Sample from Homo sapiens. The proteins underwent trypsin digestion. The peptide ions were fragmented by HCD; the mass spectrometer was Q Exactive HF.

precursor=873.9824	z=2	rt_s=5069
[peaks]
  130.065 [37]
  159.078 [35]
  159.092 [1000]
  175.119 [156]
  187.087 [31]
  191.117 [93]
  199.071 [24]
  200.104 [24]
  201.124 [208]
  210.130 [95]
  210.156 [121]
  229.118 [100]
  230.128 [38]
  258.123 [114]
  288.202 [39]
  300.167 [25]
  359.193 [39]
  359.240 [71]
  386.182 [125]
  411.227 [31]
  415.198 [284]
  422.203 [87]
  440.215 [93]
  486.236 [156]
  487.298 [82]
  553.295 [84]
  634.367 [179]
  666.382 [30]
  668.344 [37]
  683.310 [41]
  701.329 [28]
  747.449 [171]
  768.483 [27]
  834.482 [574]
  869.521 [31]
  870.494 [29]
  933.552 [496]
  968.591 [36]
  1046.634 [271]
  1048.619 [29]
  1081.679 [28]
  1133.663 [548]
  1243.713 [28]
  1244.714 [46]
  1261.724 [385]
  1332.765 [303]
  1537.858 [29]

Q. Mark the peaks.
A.
- 159.092: immonium W
- 175.119: y1+
- 200.104: internal-AQ
- 201.124: a2+
- 229.118: b2+
- 230.128: internal-WA-CO
- 258.123: internal-WA
- 288.202: y2+
- 359.240: y3+
- 386.182: internal-WAQ
- 415.198: b3+
- 486.236: b4+
- 487.298: y4+
- 634.367: y5+
- 683.310: b6-H2O+
- 701.329: b6+
- 747.449: y6+
- 834.482: y7+
- 933.552: y8+
- 1046.634: y9+
- 1133.663: y10+
- 1243.713: y11-H2O+
- 1261.724: y11+
- 1332.765: y12+

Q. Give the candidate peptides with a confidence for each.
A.
- DIWAQSLVSLFQALR, very strong

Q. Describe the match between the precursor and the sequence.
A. The m/z calculates to 873.9805, so the error is +2.2 ppm.

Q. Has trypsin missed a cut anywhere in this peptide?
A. No missed sites.

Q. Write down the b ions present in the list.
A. b2, b3, b4 and b6.